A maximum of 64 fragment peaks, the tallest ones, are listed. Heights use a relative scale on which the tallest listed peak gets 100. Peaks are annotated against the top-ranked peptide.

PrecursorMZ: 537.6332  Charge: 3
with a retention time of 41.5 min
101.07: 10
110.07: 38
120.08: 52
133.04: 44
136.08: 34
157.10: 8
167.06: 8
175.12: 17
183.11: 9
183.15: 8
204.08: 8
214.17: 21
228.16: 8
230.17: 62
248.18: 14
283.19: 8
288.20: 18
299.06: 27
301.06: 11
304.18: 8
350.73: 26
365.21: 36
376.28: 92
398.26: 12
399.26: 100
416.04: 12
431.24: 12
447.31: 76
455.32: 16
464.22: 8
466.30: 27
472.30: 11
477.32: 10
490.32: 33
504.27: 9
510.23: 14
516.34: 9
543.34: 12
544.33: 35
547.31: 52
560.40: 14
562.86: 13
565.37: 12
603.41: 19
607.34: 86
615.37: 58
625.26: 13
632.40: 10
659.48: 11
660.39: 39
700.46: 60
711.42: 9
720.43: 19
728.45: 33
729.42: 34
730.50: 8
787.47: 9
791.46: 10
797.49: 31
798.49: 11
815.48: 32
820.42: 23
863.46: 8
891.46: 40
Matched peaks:
- 133.04: imm. C(cam)
- 136.08: imm. Y
- 230.17: tag ion
- 304.18: y3++
- 376.28: y1
- 447.31: y2
- 547.31: b3
- 607.34: y3
- 632.40: a4
- 660.39: b4
- 720.43: y4
- 791.46: y5
- 820.42: b5
- 863.46: a6
- 891.46: b6
Suggested sequence: (+229.16)-GPYIC(+57.02)ALC(+57.02)AK(+229.16), firm, 99%
Modified residues: a TMT 6/10/11-plex tag on the N-terminus, carbamidomethylation on C5, carbamidomethylation on C8 and a TMT 6/10/11-plex tag on K10 | Molecular formula: C66[13C]8H121N15[15N]2O18S2 | Precursor error: +3.2 ppm | Bond coverage: 7 of 9 | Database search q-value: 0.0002 | Protein: MYC associated zinc finger protein (Maz, A0A8I5YBK6) | Protein positions: 375-384 | Measured neutral mass: 1609.878 Da | Residues the ladder does not order: G1-Y3

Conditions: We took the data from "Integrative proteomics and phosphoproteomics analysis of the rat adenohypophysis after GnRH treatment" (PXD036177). Sample source (organism): Rattus norvegicus. Experimental condition: material: adenohypophysis; multiplexed conditions: negative control and GnRH (gonadorelin) treated. Digestion was done with trypsin. The fragmentation method was HCD, and the measurements were made on Q Exactive HF.